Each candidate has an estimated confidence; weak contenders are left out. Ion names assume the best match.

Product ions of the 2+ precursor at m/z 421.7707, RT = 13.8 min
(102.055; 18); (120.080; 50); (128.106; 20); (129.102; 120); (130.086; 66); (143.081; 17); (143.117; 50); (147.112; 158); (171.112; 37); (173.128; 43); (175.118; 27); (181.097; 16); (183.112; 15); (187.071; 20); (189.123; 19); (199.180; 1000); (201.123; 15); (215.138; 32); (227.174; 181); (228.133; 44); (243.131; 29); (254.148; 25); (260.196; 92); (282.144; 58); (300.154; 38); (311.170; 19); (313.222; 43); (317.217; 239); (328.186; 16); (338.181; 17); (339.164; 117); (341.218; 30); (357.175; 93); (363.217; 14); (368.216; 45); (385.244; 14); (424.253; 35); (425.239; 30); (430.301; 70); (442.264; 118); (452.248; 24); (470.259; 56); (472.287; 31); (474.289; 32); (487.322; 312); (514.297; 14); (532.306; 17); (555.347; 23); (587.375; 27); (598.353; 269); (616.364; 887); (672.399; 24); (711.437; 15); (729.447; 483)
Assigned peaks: y1 147.112 | y2 260.196 | y3 317.217 | y4 430.301 | y5 487.322 | y6 616.364 | y7 729.447 | b2 227.174 | y1-H2O 129.102 | y1-NH3 130.086 | a2 199.180 | GL-CO internal 143.117 | GL internal 171.112 | Q[+0.9840]G internal 187.071 | LQ[+0.9840]-CO internal 215.138 | GLG internal 228.133 | LQ[+0.9840] internal 243.131 | LQ[+0.9840]G internal 300.154 | GLGL internal 341.218 | Q[+0.9840]GLG internal 357.175
Ranked matches:
1. LLQ[+0.9840]GLGLK (99%)
PTMs: deamidation on Q3
Elemental formula: C39H71N9O11
Theoretical neutral mass: 841.5273 Da
Precursor mass error: -0.5 ppm
Share of listed intensity explained: 75%
Backbone bonds with an ion: 7 of 7
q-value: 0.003
From protein: Major vault protein alpha (mvpA, P34118)
Location: 795-802
Species: Dictyostelium discoideum
Order taken from the database: none

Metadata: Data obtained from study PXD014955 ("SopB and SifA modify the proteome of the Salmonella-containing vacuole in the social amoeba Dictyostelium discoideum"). Species listed for the study: Dictyostelium discoideum and Salmonella enterica subsp. enterica serovar Typhimurium str. 14028S. Recorded for this sample: fraction: gel slice 4. Proteolytic enzyme: trypsin. Spectra from Q Exactive, fragmentation method HCD.